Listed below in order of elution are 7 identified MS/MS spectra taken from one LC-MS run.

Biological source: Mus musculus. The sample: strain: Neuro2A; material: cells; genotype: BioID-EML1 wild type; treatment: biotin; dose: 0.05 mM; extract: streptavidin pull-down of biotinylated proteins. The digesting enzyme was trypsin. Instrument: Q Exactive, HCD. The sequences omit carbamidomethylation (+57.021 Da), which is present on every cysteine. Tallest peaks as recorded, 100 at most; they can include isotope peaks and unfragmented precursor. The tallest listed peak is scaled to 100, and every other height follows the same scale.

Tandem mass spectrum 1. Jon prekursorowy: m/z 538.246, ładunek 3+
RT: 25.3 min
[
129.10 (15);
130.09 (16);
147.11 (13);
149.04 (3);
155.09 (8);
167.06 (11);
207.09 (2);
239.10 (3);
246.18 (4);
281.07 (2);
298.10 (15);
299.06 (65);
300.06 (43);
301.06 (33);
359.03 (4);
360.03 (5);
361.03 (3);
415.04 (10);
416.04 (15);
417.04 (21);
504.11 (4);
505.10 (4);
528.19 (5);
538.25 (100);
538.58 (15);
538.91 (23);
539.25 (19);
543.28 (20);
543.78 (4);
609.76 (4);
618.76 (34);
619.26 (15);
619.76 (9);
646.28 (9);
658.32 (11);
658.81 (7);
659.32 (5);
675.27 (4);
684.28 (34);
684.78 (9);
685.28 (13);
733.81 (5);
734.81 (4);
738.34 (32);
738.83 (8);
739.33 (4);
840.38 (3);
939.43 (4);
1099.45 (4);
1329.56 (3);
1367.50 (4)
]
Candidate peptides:
  HCTEPDRPNEMVK 99%
Matched peaks: 129.10 = y1-H2O; 130.09 = y1-NH3; 147.11 = y1; 246.18 = y2; 298.10 = b2; 528.19 = b4; 538.25 = prec^3; 538.58 = prec^3 isotope; 538.91 = prec^3 2nd isotope; 539.25 = prec^3 3rd isotope; 543.28 = y9^2; 543.78 = y9^2 isotope; 609.76 = b10-H2O^2; 618.76 = b10^2; 619.26 = b10^2 isotope; 619.76 = b10^2 2nd isotope; 658.32 = y11^2; 675.27 = b11-H2O^2; 684.28 = b11^2; 684.78 = b11^2 isotope; 733.81 = b12^2; 738.34 = y12^2; 738.83 = y12^2 isotope; 739.33 = y12^2 2nd isotope

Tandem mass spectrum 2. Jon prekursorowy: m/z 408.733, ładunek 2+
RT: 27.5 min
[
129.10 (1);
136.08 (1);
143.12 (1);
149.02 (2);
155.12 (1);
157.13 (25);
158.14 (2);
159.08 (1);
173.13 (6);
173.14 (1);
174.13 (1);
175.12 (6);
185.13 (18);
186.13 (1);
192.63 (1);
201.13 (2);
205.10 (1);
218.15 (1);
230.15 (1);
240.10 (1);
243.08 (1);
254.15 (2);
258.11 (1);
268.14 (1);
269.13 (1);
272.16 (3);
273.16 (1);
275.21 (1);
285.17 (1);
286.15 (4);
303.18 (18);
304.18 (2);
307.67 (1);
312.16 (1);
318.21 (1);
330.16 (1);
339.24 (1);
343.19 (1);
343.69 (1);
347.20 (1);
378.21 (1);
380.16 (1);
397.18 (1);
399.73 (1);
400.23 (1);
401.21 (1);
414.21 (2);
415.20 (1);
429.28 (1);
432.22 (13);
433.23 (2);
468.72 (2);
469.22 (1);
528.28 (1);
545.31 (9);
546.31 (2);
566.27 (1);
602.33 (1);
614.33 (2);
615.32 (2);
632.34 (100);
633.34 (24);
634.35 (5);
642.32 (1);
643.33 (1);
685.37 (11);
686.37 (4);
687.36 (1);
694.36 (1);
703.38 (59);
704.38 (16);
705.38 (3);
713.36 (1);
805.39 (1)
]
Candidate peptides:
  IASLEQR 99%
Matched peaks: 157.13 = a2; 158.14 = a2 isotope; 159.08 = int. AS; 173.13 = int. SL-CO; 174.13 = int. SL-CO isotope; 175.12 = y1; 185.13 = b2; 186.13 = b2 isotope; 201.13 = int. SL; 240.10 = int. EQ-H2O; 254.15 = b3-H2O; 258.11 = int. EQ; 272.16 = b3; 273.16 = y4^2; 285.17 = y2-H2O; 286.15 = y2-NH3; 303.18 = y2; 304.18 = y2 isotope; 307.67 = y5-H2O^2; 312.16 = int. SLE-H2O; 330.16 = int. SLE; 343.19 = y6-H2O^2; 343.69 = y6-H2O^2 isotope; 399.73 = prec-H2O^2; 400.23 = prec-H2O^2 isotope; 401.21 = int. ASLE; 414.21 = y3-H2O; 415.20 = y3-NH3; 432.22 = y3; 433.23 = y3 isotope; 528.28 = y4-NH3; 545.31 = y4; 546.31 = y4 isotope; 614.33 = y5-H2O; 615.32 = y5-NH3; 632.34 = y5; 633.34 = y5 isotope; 634.35 = y5 2nd isotope; 685.37 = y6-H2O; 686.37 = y6-H2O isotope; 687.36 = y6-H2O 2nd isotope; 703.38 = y6; 704.38 = y6 isotope; 705.38 = y6 2nd isotope

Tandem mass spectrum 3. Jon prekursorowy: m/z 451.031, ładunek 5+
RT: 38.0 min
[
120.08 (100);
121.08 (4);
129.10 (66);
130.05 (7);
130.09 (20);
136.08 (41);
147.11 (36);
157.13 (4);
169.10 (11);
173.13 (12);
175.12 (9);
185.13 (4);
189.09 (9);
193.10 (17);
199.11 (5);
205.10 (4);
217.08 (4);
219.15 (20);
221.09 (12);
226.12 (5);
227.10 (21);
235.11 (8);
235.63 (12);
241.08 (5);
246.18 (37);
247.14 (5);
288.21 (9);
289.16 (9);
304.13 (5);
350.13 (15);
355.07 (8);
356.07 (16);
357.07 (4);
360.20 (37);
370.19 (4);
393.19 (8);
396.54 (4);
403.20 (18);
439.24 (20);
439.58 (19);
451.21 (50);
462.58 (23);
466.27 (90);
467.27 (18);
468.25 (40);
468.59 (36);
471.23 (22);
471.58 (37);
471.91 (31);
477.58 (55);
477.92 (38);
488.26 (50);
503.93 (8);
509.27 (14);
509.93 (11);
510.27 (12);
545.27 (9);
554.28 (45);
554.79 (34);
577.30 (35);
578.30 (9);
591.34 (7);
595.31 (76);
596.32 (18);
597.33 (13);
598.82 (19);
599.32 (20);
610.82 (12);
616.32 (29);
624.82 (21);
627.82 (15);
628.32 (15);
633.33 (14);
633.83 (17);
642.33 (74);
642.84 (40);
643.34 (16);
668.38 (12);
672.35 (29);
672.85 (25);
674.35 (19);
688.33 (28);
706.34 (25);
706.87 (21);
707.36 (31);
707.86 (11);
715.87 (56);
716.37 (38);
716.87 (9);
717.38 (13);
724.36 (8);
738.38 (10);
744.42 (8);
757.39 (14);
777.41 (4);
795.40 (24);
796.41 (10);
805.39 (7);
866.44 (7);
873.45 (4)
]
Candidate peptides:
  KNSESKPKEPAFSPEEGYVK 90%
Matched peaks: 120.08 = imm. F; 121.08 = imm. F isotope; 129.10 = y1-H2O; 130.09 = y1-NH3; 136.08 = imm. Y; 147.11 = y1; 169.10 = int. PA; 189.09 = int. SE-CO; 193.10 = int. GY-CO; 199.11 = int. EP-CO; 217.08 = int. SE; 221.09 = int. GY; 226.12 = b2-NH3; 227.10 = int. EP; 235.11 = int. FS; 246.18 = y2; 350.13 = int. EGY; 403.20 = int. PAFS; 466.27 = y4; 467.27 = y4 isotope; 477.58 = b13^3; 477.92 = b13^3 isotope; 509.93 = b14^3; 510.27 = b14^3 isotope; 577.30 = y5-H2O; 578.30 = y5-H2O isotope; 595.31 = y5; 598.82 = b11^2; 599.32 = b11^2 isotope; 672.35 = b12^2; 672.85 = b12^2 isotope; 674.35 = b6; 706.34 = y6-H2O; 706.87 = b13-H2O^2; 707.36 = b13-NH3^2; 707.86 = b13-NH3^2 isotope; 715.87 = b13^2; 716.37 = b13^2 isotope; 716.87 = b13^2 2nd isotope; 717.38 = b13^2 3rd isotope; 724.36 = y6
Likely also present: KVFFSEGAQANR/3 at m/z 451.90, with 175.12 = y1; 289.16 = y2; 360.20 = y3; 488.26 = y4; 616.32 = y6; 738.38 = b6; 795.40 = b7; 866.44 = b8

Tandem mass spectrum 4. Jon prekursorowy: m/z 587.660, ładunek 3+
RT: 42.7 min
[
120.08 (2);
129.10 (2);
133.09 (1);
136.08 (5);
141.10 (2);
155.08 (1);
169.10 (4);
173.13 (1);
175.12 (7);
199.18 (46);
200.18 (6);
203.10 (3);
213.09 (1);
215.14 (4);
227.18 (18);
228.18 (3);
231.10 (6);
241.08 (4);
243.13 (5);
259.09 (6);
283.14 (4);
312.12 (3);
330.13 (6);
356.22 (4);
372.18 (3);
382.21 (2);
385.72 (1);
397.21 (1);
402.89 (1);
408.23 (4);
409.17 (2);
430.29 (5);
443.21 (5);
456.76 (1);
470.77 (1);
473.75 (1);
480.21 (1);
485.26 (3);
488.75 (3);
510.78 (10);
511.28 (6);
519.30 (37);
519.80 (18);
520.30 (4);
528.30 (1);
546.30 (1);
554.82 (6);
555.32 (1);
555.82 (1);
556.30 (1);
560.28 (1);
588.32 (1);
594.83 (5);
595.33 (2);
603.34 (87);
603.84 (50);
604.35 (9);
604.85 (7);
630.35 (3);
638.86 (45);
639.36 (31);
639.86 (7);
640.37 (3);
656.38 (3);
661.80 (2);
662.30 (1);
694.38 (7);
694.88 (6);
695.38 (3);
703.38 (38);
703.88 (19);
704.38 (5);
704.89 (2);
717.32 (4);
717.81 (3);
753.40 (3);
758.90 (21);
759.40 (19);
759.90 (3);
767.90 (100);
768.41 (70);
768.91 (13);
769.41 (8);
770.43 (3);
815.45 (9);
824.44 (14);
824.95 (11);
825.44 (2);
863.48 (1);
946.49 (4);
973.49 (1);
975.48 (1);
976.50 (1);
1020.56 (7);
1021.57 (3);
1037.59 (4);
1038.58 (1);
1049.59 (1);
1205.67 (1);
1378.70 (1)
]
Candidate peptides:
  IIEEAPAPGINPEVRR 99%
Matched peaks: 141.10 = int. AP-CO; 155.08 = int. PG; 169.10 = int. AP; 175.12 = y1; 199.18 = a2; 200.18 = a2 isotope; 215.14 = int. IE-CO; 227.18 = b2; 228.18 = b2 isotope; 231.10 = int. EE-CO; 241.08 = int. EE-H2O; 243.13 = int. IE; 259.09 = int. EE; 312.12 = int. EEA-H2O; 330.13 = int. EEA; 356.22 = b3; 372.18 = int. IEE; 385.72 = y6^2; 430.29 = y3; 443.21 = int. IEEA; 470.77 = y8^2; 485.26 = b4; 510.78 = y9-NH3^2; 511.28 = y9-NH3^2 isotope; 519.30 = y9^2; 519.80 = y9^2 isotope; 520.30 = y9^2 2nd isotope; 528.30 = a5; 546.30 = y10-NH3^2; 554.82 = y10^2; 555.32 = y10^2 isotope; 555.82 = y10^2 2nd isotope; 556.30 = b5; 594.83 = y11-NH3^2; 595.33 = y11-NH3^2 isotope; 603.34 = y11^2; 603.84 = y11^2 isotope; 604.35 = y11^2 2nd isotope; 604.85 = y11^2 3rd isotope; 630.35 = y12-NH3^2; 638.86 = y12^2; 639.36 = y12^2 isotope; 639.86 = y12^2 2nd isotope; 640.37 = y12^2 3rd isotope; 656.38 = y5; 694.38 = y13-H2O^2; 694.88 = y13-H2O^2 isotope; 703.38 = y13^2; 703.88 = y13^2 isotope; 704.38 = y13^2 2nd isotope; 753.40 = y6-NH3; 758.90 = y14-H2O^2; 759.40 = y14-H2O^2 isotope; 759.90 = y14-H2O^2 2nd isotope; 767.90 = y14^2; 768.41 = y14^2 isotope; 768.91 = y14^2 2nd isotope; 769.41 = y14^2 3rd isotope; 770.43 = y6; 815.45 = y15-H2O^2; 824.44 = y15^2; 824.95 = y15^2 isotope; 1020.56 = y9-NH3; 1037.59 = y9; 1205.67 = y11

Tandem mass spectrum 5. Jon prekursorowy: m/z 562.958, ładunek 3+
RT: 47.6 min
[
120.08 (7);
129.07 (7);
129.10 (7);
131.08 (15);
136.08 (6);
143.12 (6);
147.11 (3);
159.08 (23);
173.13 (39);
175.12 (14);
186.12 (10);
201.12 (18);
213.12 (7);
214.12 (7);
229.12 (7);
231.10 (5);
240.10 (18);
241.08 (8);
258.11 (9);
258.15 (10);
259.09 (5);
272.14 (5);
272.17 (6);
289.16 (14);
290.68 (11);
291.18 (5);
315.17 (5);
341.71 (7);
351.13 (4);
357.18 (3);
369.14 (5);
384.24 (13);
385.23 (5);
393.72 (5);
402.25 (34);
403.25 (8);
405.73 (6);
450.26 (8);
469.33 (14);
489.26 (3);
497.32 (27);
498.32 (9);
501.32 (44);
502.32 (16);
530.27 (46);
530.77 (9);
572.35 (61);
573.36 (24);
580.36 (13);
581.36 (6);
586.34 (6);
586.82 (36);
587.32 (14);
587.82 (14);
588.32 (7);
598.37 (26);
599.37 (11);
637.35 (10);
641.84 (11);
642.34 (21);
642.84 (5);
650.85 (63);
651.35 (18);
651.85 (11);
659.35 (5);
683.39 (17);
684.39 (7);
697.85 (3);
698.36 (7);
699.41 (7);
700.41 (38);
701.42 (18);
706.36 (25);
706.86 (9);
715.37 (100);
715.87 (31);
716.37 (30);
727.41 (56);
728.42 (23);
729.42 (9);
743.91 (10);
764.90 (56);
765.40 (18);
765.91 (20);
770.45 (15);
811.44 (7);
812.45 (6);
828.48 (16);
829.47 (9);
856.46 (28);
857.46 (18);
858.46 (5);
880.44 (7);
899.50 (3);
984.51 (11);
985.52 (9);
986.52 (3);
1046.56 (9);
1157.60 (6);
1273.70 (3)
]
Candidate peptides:
  SAVEQLCLAESARPR 99%
Matched peaks: 131.08 = a2; 159.08 = b2; 175.12 = y1; 258.15 = b3; 272.17 = y2; 357.18 = int. VEQ; 393.72 = y7^2; 450.26 = y8^2; 530.27 = y9^2; 530.77 = y9^2 isotope; 586.34 = y5; 586.82 = y10^2; 587.32 = y10^2 isotope; 587.82 = y10^2 2nd isotope; 588.32 = y10^2 3rd isotope; 641.84 = y11-H2O^2; 642.34 = y11-NH3^2; 642.84 = y11-NH3^2 isotope; 650.85 = y11^2; 651.35 = y11^2 isotope; 651.85 = y11^2 2nd isotope; 698.36 = y6-NH3; 706.36 = y12-H2O^2; 706.86 = y12-NH3^2; 715.37 = y12^2; 715.87 = y12^2 isotope; 716.37 = y12^2 2nd isotope; 764.90 = y13^2; 765.40 = y13^2 isotope; 765.91 = y13^2 2nd isotope

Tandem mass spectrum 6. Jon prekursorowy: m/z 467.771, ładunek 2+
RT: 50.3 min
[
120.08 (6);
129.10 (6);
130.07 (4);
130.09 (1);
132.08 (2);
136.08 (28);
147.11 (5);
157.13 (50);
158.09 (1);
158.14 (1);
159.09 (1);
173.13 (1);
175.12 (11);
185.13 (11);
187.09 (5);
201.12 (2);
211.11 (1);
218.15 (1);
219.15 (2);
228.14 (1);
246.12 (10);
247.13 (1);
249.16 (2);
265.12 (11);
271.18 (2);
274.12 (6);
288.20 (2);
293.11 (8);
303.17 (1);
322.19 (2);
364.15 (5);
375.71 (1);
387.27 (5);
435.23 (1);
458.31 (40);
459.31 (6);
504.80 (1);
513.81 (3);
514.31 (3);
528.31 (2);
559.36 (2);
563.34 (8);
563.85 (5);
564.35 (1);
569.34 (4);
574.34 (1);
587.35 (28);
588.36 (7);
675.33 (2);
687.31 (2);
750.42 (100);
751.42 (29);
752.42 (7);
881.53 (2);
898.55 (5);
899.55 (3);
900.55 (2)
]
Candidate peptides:
  AIYEAVLR 99%
Matched peaks: 136.08 = imm. Y; 157.13 = a2; 158.09 = y1-NH3; 158.14 = a2 isotope; 175.12 = y1; 185.13 = b2; 265.12 = int. YE-CO; 271.18 = y2-NH3; 288.20 = y2; 293.11 = int. YE; 364.15 = int. YEA; 375.71 = y6^2; 387.27 = y3; 458.31 = y4; 459.31 = y4 isotope; 569.34 = y5-H2O; 587.35 = y5; 588.36 = y5 isotope; 750.42 = y6; 751.42 = y6 isotope; 752.42 = y6 2nd isotope

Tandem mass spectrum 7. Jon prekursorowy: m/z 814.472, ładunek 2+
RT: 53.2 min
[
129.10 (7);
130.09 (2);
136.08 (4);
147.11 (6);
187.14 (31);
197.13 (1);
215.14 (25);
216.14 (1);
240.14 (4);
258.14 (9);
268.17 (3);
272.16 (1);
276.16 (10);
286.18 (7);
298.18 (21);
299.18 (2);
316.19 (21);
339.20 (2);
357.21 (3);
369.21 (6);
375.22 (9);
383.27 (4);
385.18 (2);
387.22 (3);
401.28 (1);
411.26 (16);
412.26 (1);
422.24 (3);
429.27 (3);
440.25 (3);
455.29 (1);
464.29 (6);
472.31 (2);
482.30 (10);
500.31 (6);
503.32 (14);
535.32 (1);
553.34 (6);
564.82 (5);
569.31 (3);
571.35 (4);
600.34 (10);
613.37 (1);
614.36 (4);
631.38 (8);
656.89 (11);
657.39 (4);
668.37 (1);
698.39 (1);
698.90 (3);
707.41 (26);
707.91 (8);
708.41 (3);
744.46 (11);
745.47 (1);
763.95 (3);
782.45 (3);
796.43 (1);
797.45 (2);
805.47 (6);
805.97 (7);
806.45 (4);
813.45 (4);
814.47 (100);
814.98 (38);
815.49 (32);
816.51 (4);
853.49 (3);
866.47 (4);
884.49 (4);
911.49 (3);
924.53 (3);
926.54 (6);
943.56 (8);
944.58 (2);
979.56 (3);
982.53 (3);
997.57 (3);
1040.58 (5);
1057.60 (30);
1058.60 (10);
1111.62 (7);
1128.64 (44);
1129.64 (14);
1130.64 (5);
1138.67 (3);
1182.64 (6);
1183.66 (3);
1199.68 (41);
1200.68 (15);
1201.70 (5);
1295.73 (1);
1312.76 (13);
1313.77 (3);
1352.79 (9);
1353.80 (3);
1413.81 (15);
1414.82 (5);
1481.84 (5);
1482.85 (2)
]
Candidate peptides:
  TLTLAANQALQKVEK 99%
Matched peaks: 129.10 = y1-H2O; 130.09 = y1-NH3; 147.11 = y1; 187.14 = a2; 197.13 = b2-H2O; 215.14 = b2; 216.14 = b2 isotope; 258.14 = y2-H2O; 268.17 = int. TLA-H2O; 276.16 = y2; 286.18 = int. TLA; 298.18 = b3-H2O; 299.18 = b3-H2O isotope; 316.19 = b3; 357.21 = y3-H2O; 375.22 = y3; 385.18 = int. AANQ; 401.28 = a4; 411.26 = b4-H2O; 412.26 = b4-H2O isotope; 429.27 = b4; 472.31 = a5; 482.30 = b5-H2O; 500.31 = b5; 503.32 = y4; 553.34 = b6-H2O; 564.82 = y10^2; 571.35 = b6; 600.34 = y11^2; 613.37 = y5-H2O; 614.36 = y5-NH3; 631.38 = y5; 656.89 = y12^2; 657.39 = y12^2 isotope; 668.37 = b7-NH3; 698.90 = y13-NH3^2; 707.41 = y13^2; 707.91 = y13^2 isotope; 708.41 = y13^2 2nd isotope; 744.46 = y6; 745.47 = y6 isotope; 763.95 = y14^2; 805.47 = prec-H2O^2; 805.97 = prec-NH3^2; 814.47 = prec^2; 814.98 = prec^2 isotope; 866.47 = b9-H2O; 884.49 = b9; 926.54 = y8-NH3; 943.56 = y8; 979.56 = b10-H2O; 997.57 = b10; 1040.58 = y9-NH3; 1057.60 = y9; 1058.60 = y9 isotope; 1111.62 = y10-NH3; 1128.64 = y10; 1129.64 = y10 isotope; 1182.64 = y11-NH3; 1199.68 = y11; 1200.68 = y11 isotope; 1295.73 = y12-NH3; 1312.76 = y12; 1313.77 = y12 isotope; 1352.79 = b13; 1413.81 = y13; 1414.82 = y13 isotope; 1481.84 = b14; 1482.85 = b14 isotope